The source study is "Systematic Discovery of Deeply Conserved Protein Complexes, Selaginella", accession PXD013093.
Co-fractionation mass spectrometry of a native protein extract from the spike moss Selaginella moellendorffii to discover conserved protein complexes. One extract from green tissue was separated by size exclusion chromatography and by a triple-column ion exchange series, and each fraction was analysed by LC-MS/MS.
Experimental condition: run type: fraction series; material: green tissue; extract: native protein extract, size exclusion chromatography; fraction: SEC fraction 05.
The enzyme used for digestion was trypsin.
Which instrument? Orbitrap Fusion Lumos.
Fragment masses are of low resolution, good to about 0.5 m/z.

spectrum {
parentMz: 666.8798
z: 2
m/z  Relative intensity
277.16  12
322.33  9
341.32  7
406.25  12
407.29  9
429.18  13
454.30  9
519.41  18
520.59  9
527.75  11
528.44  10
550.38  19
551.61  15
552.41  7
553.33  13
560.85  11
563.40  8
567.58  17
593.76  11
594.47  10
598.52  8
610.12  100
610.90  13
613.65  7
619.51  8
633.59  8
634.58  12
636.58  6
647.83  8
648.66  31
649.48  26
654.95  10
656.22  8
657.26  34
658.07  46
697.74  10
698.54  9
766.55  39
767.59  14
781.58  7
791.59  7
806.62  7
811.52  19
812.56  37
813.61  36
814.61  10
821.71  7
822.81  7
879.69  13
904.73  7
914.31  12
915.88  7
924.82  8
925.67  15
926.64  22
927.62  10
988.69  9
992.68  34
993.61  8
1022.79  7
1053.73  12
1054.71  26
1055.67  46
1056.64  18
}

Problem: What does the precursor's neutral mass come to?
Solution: 1331.745 Da, found by subtracting 1.00728 from the m/z and multiplying the difference by 2.

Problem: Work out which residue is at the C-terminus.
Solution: Lysine, symbol K.

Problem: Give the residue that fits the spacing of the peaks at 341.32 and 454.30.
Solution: Observed difference: 112.98. Matching residue: leucine or isoleucine (L/I). Residue mass: 113.08.

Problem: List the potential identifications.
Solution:
#1 VIQLIFNSGDVK (99%)

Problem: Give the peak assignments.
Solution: 619.51 -> y6, 766.55 -> y7, 879.69 -> y8, 992.68 -> y9, 341.32 -> b3, 454.30 -> b4, 567.58 -> b5, 915.88 -> b8, 550.38 -> b5-NH3, 811.52 -> b7-NH3, 658.07 -> p-H2O²⁺, 767.59 -> y7+i, 993.61 -> y9+i

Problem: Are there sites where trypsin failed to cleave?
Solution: Missed sites: 0.

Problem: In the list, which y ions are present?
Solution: y6, y7, y8 and y9.

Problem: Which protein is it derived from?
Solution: Nudix hydrolase domain-containing protein (SELMODRAFT_183198, D8SVX5), residues 498 to 509; it is shared, with other genes numbering 1.

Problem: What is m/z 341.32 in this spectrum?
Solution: The signal at m/z 341.32 is annotated b3: the first 3 residues (VIQ), charge 1+.